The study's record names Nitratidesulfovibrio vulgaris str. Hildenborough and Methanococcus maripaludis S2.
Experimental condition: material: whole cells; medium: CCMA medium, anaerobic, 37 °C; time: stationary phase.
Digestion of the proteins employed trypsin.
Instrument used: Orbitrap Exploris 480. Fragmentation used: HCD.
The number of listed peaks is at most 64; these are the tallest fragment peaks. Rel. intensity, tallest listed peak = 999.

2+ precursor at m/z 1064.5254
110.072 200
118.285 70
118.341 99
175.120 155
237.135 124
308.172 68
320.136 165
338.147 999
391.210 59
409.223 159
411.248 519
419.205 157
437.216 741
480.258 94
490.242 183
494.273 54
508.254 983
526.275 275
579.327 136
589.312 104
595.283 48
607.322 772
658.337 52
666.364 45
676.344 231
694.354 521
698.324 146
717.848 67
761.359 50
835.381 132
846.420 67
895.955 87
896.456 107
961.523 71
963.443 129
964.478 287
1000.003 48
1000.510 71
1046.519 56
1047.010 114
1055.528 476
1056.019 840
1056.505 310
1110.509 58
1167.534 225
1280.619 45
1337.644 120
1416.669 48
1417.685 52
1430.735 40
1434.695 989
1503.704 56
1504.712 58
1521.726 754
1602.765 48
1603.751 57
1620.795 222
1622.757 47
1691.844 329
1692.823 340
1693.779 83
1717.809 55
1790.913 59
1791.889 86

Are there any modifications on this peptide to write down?
No, nothing to report.

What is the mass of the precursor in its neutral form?
A neutral mass of 2127.036 Da follows from (m/z − 1.00728) × 2.

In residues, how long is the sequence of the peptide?
Its length is 21 residues.

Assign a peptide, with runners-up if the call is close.
EAHVAVSPGLGFGAHGDDHVR (99%)

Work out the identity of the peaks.
imm(H) at 110.072; y1 at 175.120; internal HV at 237.135; internal AHV at 308.172; b3-H2O at 320.136; b3 at 338.147; a4 at 409.223; y3 at 411.248; b4-H2O at 419.205; b4 at 437.216; a5 at 480.258; b5-H2O at 490.242; b5 at 508.254; y4 at 526.275; a6 at 579.327; b6-H2O at 589.312; b6 at 607.322; a7 at 666.364; b7-H2O at 676.344; b7 at 694.354; y6 at 698.324; y14^2+ at 717.848; y15^2+ at 761.359; y7 at 835.381; y17^2+ at 846.420; y18^2+ at 895.955; y18^2+ isotope at 896.456; b10 at 961.523; y9 at 963.443; y19^2+ at 964.478; y20^2+ at 1000.003; y20^2+ isotope at 1000.510; precursor-H2O^2+ at 1055.528; precursor-NH3^2+ at 1056.019; y10 at 1110.509; y11 at 1167.534; y12 at 1280.619; y13 at 1337.644; b15 at 1430.735; y14 at 1434.695; y15-H2O at 1503.704; y15-NH3 at 1504.712; y15 at 1521.726; b17 at 1602.765; y16 at 1620.795; y17 at 1691.844; b18 at 1717.809; y18 at 1790.913